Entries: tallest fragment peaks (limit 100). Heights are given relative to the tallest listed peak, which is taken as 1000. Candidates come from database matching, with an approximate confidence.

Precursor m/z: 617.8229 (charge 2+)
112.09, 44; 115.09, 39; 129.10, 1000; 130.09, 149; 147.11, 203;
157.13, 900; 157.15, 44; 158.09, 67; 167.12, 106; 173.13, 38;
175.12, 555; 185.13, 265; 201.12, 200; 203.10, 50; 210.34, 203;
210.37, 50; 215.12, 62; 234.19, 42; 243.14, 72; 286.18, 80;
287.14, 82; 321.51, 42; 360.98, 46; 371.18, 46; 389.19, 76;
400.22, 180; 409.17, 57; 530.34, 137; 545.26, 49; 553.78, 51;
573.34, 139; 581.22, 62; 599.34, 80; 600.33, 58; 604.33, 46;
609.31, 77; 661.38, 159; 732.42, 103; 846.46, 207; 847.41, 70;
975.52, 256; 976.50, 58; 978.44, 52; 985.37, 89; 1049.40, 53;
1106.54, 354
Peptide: KMENAMGLGRK
Assignment confidence: 0.99
Other candidates: -
Mods: none; Mass error: -0.8 ppm; Intensity explained: 38%; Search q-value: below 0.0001; Species: Bacillus subtilis; Order taken from the database: M2-E3, G7-R10
Marked peaks:
147.11	y1
530.34	y5
661.38	y6
732.42	y7
846.46	y8
1106.54	y10
553.78	y10^2+
389.19	b3
129.10	y1-H2O
130.09	y1-NH3
545.26	y10-NH3^2+
609.31	precursor-NH3^2+
112.09	imm(R-NH3)

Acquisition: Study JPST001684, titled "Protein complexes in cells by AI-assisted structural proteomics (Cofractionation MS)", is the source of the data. Origin (species): Bacillus subtilis subsp. subtilis str. 168. Conditions of this sample: strain: 168. Proteins were cut into peptides with trypsin. Instrument: Q Exactive.